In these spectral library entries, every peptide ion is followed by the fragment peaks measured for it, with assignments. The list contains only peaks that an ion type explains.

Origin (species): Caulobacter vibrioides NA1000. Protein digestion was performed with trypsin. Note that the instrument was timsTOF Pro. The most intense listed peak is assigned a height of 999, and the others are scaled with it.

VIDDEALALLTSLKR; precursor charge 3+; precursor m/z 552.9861
298.2111	170	int LAL
316.1135	118	int DEA
344.1487	83	int IDD
360.1019	430	int DDE
406.7680	114	y7-18^2+
431.1401	198	int DDEA
499.3300	117	y9-17^2+
507.8366	212	y9^2+
543.3571	109	y10^2+
587.3543	84	y5-17
604.3771	630	y5
700.4369	128	y6-17
714.3885	106	y13-17^2+
717.4627	519	y6
756.3790	92	b7
827.4265	101	b8
830.5436	820	y7
901.5783	630	y8
1085.7112	92	y10
1214.7529	496	y11
1444.7982	999	y13
Probability correct: 0.99

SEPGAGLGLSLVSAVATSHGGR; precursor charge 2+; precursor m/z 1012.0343
396.2251	16	int PGAGL
424.1817	14	b5-18
426.2168	19	y4
442.1927	15	b5
499.2122	10	b6
513.2552	16	y5
594.2834	23	b7-18
612.2953	14	b7
651.3168	11	b8-18
685.3370	64	y7
764.4012	14	b9-18
782.4006	44	b9
784.4078	41	y8
855.4368	16	y9
925.4649	11	y10-17
942.4669	50	y10
964.5030	14	b11-18
1003.5224	13	prec-17^2+
1041.5475	50	y11
1081.5890	12	b12
1154.6157	15	y12
1241.6631	29	y13
1411.7654	18	y15
1581.8676	13	y17
1788.9734	23	y20-18
1806.9797	377	y20
1936.0225	19	y21
2023.0563	999	prec
Probability correct: 0.99

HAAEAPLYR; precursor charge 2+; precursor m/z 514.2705
209.1024	87	b2
262.1310	41	b3-18
274.6599	20	y4^2+
280.1402	19	b3
289.1359	18	b6^2+
321.1586	18	y2-17
369.1789	18	int AEAP
391.1652	17	b4-18
409.1779	29	b4
451.2599	15	y3
480.2121	22	b5
505.2640	100	prec-18^2+
531.2930	98	y4-17
548.3176	135	y4
602.3340	24	y5-17
619.3542	282	y5
672.3442	13	b7-18
690.3564	29	b7
730.3853	18	y6-18
748.3976	164	y6
802.4055	11	y7-17
819.4354	733	y7
890.4771	411	y8
1027.5314	999	prec
Probability correct: 0.99

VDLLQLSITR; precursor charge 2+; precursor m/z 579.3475
215.1006	47	b2
242.1505	19	int LQ
258.1556	15	y2-18
259.1387	14	y2-17
300.1937	37	a3
328.1841	248	b3
342.2007	14	int DLL
350.2122	24	y6-18^2+
355.2323	57	int LLQ
359.2133	21	y6^2+
372.2198	15	y3-17
389.2438	60	y3
413.2740	24	a4
415.7599	18	y7^2+
441.2704	72	b4
470.2614	18	int DLLQ
476.2843	539	y4
551.3223	18	b5-18
569.3282	50	b5
570.3461	20	prec-18^2+
589.3651	741	y5
682.4169	27	b6
699.4178	29	y6-18
700.3990	122	y6-17
717.4266	999	y6
752.4337	16	b7-17
813.4828	17	y7-17
830.5110	278	y7
943.5966	215	y8
1058.6194	164	y9
Probability correct: 0.99

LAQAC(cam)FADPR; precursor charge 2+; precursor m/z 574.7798
272.1703	999	y2
295.1746	28	b3-18
313.1840	109	b3
369.1891	18	y3-18
384.2242	61	b4
387.1993	32	y3
458.2383	43	y4
494.1689	118	int C(cam)FAD
544.2512	43	b5
605.3050	356	y5
691.3257	22	b6
765.3362	368	y6
836.3691	521	y7
947.4070	93	y8-17
964.4316	158	y8
1018.4505	24	y9-17
1035.4686	76	y9
Probability correct: 0.99